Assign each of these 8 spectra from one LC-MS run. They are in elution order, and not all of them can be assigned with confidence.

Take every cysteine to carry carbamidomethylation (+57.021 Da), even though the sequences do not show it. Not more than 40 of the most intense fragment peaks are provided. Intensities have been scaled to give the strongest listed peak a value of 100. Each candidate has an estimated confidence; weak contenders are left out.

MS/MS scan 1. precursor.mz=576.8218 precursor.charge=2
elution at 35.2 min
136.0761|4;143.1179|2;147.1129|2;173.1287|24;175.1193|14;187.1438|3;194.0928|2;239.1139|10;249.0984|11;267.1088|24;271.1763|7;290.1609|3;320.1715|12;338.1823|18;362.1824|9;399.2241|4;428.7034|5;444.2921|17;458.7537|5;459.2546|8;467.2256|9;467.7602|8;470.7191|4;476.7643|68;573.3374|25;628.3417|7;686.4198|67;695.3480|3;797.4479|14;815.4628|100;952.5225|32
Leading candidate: SIHELEK(+27.99)IR
Est. probability: 90%
Source protein: Myosin-7 (Myh7, Q91Z83)
What each peak is: 173.1287 a2 | 175.1193 y1 | 239.1139 HE-CO internal | 249.0984 HE-H2O internal | 267.1088 HE internal | 271.1763 y2-NH3 | 320.1715 b3-H2O | 338.1823 b3 | 399.2241 LEK(+27.99) internal | 444.2921 y3 | 467.2256 b4 | 467.7602 y7-H2O 2+ | 476.7643 y7 2+ | 573.3374 y4 | 686.4198 y5 | 797.4479 y6-H2O | 815.4628 y6 | 952.5225 y7

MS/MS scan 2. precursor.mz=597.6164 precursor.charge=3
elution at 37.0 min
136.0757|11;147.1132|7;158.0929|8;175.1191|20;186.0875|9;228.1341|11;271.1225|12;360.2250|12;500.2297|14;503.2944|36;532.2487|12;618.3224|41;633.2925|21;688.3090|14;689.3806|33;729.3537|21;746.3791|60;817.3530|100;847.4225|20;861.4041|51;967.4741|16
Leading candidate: MRPDSTEIDQDTINR
Est. probability: 99%
Source protein: Collagen alpha-2(VI) chain (Col6a2, Q02788)
What each peak is: 158.0929 y1-NH3 | 175.1191 y1 | 228.1341 IN internal | 271.1225 b2-NH3 | 500.2297 b4 | 503.2944 y4 | 618.3224 y5 | 688.3090 b6 | 729.3537 y6-NH3 | 746.3791 y6 | 817.3530 b7 | 861.4041 y7

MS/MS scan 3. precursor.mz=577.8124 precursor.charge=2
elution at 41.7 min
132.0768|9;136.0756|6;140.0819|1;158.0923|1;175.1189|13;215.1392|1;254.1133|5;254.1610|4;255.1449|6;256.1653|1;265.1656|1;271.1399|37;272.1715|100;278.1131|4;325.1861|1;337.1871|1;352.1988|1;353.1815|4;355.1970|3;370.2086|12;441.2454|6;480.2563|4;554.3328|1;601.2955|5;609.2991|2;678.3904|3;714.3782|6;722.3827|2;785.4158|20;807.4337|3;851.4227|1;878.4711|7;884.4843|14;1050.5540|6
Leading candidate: (+27.99)-NKVAIVDDPR
Est. probability: 70%
Lower-ranked matches: NK(+27.99)VAIVDDPR - 20%
Same sequence; the site is what is uncertain.
Source protein: Myosin-binding protein C, slow-type (Mybpc1, A0A571BEN1)
What each peak is, assuming the first: 158.0923 y1-NH3 | 175.1189 y1 | 254.1133 b2-NH3 | 254.1610 y2-H2O | 255.1449 y2-NH3 | 271.1399 b2 | 272.1715 y2 | 352.1988 b3-H2O | 353.1815 b3-NH3 | 370.2086 b3 | 441.2454 b4 | 554.3328 b5 | 601.2955 y5 | 714.3782 y6 | 785.4158 y7 | 884.4843 y8

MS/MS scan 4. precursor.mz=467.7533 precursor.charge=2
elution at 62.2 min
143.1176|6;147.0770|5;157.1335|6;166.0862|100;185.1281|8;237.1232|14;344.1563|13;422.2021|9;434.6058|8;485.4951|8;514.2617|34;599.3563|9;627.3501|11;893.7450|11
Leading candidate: VASGQALAAF
Est. probability: 85%
Lower-ranked matches: none of these - 15%
Source protein: Very long-chain specific acyl-CoA dehydrogenase, mitochondrial (Acadvl, P50544)
What each peak is: 143.1176 a2 | 157.1335 AL-CO internal | 166.0862 y1 | 185.1281 AL internal | 237.1232 y2 | 344.1563 ASGQ internal | 514.2617 b6 | 627.3501 b7

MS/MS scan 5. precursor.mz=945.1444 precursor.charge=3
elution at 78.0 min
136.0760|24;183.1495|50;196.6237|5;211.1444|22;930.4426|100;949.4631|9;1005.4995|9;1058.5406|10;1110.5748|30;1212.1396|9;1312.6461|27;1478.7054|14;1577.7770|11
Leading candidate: PLSDGGSPILGYVVEYQKPGTAQWDR
Est. probability: 90%
Source protein: Titin (Ttn, A2ASS6)
What each peak is: 136.0760 Y immonium | 183.1495 a2 | 211.1444 b2 | 930.4426 y8 | 1005.4995 y17 2+ | 1058.5406 y9 | 1110.5748 y19 2+ | 1478.7054 y12 | 1577.7770 y13

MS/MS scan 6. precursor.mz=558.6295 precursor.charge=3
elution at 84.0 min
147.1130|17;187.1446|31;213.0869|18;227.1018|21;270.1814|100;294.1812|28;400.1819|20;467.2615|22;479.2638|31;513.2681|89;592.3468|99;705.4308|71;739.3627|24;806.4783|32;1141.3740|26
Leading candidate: (+27.99)-LKGADPEETILNAFK
Est. probability: 55%
Lower-ranked matches: LK(+27.99)GADPEETILNAFK - 30%; none of these - 15%
Same sequence; the site is what is uncertain.
Source protein: Myosin regulatory light chain 2, ventricular/cardiac muscle isoform (Myl2, P51667)
What each peak is, assuming the first: 147.1130 y1 | 213.0869 DP internal | 227.1018 PE internal | 270.1814 b2 | 294.1812 y2 | 479.2638 y4 | 513.2681 b5 | 592.3468 y5 | 705.4308 y6 | 739.3627 b7 | 806.4783 y7

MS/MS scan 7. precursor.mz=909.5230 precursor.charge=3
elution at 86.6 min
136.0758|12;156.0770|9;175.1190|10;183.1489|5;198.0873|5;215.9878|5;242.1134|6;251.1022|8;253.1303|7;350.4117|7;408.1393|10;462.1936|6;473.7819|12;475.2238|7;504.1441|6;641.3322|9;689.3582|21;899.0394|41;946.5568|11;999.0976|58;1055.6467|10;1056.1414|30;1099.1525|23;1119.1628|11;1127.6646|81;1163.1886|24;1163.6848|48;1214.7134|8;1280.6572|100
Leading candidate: VSNTAGSITVPITVIVLDRPGPPGPIR
Est. probability: 90%
Source protein: Titin (Ttn, A2ASS6)
What each peak is: 175.1190 y1 | 473.7819 y9 2+ | 899.0394 y17 2+ | 946.5568 y9 | 999.0976 y19 2+ | 1055.6467 y20 2+ | 1099.1525 y21 2+ | 1119.1628 y22-NH3 2+ | 1127.6646 y22 2+ | 1163.1886 y23 2+ | 1163.6848 y23 2+ M+1

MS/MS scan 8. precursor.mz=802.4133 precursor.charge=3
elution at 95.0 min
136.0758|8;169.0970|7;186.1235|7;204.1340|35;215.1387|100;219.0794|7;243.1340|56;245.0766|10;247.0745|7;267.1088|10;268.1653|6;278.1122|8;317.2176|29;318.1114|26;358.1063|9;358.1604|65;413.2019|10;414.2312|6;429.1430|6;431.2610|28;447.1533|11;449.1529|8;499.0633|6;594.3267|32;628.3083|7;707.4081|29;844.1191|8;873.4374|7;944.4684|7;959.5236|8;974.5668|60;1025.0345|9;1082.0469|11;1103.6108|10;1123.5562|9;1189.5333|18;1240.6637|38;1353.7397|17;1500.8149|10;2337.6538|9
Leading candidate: none found

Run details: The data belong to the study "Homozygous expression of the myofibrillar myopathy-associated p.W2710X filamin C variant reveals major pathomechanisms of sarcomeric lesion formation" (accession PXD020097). The sample under study is from Mus musculus. Laser microdissection of type I and II soleus fiber sarcoplasm; formic acid lysis, reduction/alkylation, tryptic digestion; ~200 ng peptides on UltiMate 3000 nano LC coupled to Q Exactive, label-free DDA; Mascot search, spectral counting. The sample: material: soleus muscle fiber sarcoplasm, laser-microdissected; extract: tryptic digest. The sample was digested using trypsin. Mass spectrometer used: Q Exactive.